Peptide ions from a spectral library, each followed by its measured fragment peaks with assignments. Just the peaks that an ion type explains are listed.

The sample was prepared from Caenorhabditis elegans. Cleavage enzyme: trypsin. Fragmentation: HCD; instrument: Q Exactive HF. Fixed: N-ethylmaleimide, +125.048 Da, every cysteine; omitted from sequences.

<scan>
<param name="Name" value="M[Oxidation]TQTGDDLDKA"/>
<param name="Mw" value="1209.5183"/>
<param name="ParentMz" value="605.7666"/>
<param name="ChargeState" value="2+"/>
<mz>834.385 249.090 218.150 733.337 101.071 221.095 84.081 945.418 333.177 86.097 84.045 244.129 377.149 230.113 962.444 561.288 596.762 1063.490 446.261 185.092 523.244 944.433 212.103 676.316 359.138 201.123 573.767 472.719</mz>
<y>100 77 74 67 64 61 57 49 38 37 34 34 30 30 29 25 25 24 24 21 20 19 18 15 13 12 12 12</y>
<label>"y8" "b2" "y2" "y7" "Imm-Q" "a2" "Imm-K-NH3" "y9-NH3" "y3" "Imm-L/I" "Imm-Q-NH3" "internal DK" "b3" "internal TQ" "y9" "y5" "parent-H2O++" "y10" "y4" "b2-CH4SO" "y10-H2O++" "y9-H2O" "internal TQ-H2O" "y6" "b3-H2O" "y2-NH3" "parent-CH4SO++" "y9-H2O++"</label>
</scan>
Match confidence: 99%

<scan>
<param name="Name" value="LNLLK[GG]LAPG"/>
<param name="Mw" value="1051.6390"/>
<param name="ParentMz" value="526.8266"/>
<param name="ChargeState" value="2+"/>
<mz>173.092 86.097 228.134 427.266 341.218 540.351 244.129 211.108 356.229 200.139 880.562 696.440 469.314 454.303 169.097</mz>
<y>100 41 24 18 15 8 6 5 4 4 4 3 3 3 2</y>
<label>"y2" "Imm-L/I" "b2" "internal K[GG]LA" "b3" "internal LK[GG]LA" "y3" "b2-NH3" "internal LK[GG]" "a2" "b7" "b5" "internal LLK[GG]" "b4" "internal AP"</label>
</scan>
Match confidence: 95%